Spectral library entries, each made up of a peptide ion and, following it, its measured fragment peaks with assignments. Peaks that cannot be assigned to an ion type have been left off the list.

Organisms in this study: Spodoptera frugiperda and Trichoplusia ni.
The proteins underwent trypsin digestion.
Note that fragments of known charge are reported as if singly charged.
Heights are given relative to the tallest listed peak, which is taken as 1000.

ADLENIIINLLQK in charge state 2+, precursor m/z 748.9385
    129.102(293) = y1-H2O+
    130.086(223) = y1-NH3+
    147.113(317) = y1+
    159.076(55) = a2+
    187.072(212) = b2+
    200.139(200) = internal NI-CO
    201.125(60) = internal DL-CO
    215.139(97) = internal LE-CO
    227.176(210) = internal II
    228.134(412) = internal NI
    229.119(54) = internal DL
    242.150(98) = internal LQ
    243.133(352) = internal LE
    244.093(79) = internal EN
    257.162(106) = y2-H2O+
    258.144(445) = y2-NH3+
    272.161(64) = a3+
    275.172(317) = y2+
    300.156(312) = b3+
    341.219(1000) = internal NII
    357.176(332) = internal LEN
    388.255(372) = y3+
    429.199(108) = b4+
    454.303(460) = internal NIII
    470.260(64) = internal LENI
    526.213(61) = b5-NH3+
    543.240(79) = b5+
    615.383(394) = y5+
    656.325(98) = b6+
    711.440(87) = y6-NH3+
    728.468(531) = y6+
    841.550(831) = y7+
    1068.679(120) = y9+
Posterior probability: 99%

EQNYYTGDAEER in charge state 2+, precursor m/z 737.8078
    112.087(38) = imm(R-NH3)
    136.076(448) = imm(Y)
    158.093(57) = y1-NH3+
    175.119(472) = y1+
    240.098(711) = b2-H2O+
    241.082(122) = b2-NH3+
    243.109(41) = internal QN
    250.119(272) = internal NY-CO
    258.108(287) = b2+
    278.114(68) = internal NY
    287.135(47) = y2-NH3+
    304.161(380) = y2+
    354.140(828) = b3-H2O+
    372.152(124) = b3+
    433.206(50) = y3+
    504.241(637) = y4+
    517.203(155) = b4-H2O+
    535.214(40) = b4+
    619.269(96) = y5+
    676.290(478) = y6+
    760.313(45) = y7-NH3+
    777.337(954) = y7+
    922.385(137) = y8-H2O+
    940.400(1000) = y8+
    1103.464(315) = y9+
    1200.476(95) = y10-NH3+
    1217.508(428) = y10+
Posterior probability: 99%

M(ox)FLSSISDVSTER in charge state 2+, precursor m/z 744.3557
    120.081(195) = imm(F)
    158.094(70) = y1-NH3+
    175.119(348) = y1+
    183.113(41) = internal LS-H2O
    201.123(160) = internal LS
    231.113(148) = b2-CH4SO+
    267.116(917) = a2+
    295.111(601) = b2+
    344.197(307) = b3-CH4SO+
    390.186(78) = b3-H2O+
    405.210(41) = y3+
    408.195(625) = b3+
    477.214(42) = b4-H2O+
    492.241(128) = y4+
    591.310(474) = y5+
    706.336(108) = y6+
    793.368(460) = y7+
    906.453(210) = y8+
    993.485(395) = y9+
    1062.505(103) = y10-H2O+
    1080.516(1000) = y10+
    1175.593(40) = y11-H2O+
    1193.600(444) = y11+
    1340.675(53) = y12+
Posterior probability: 99%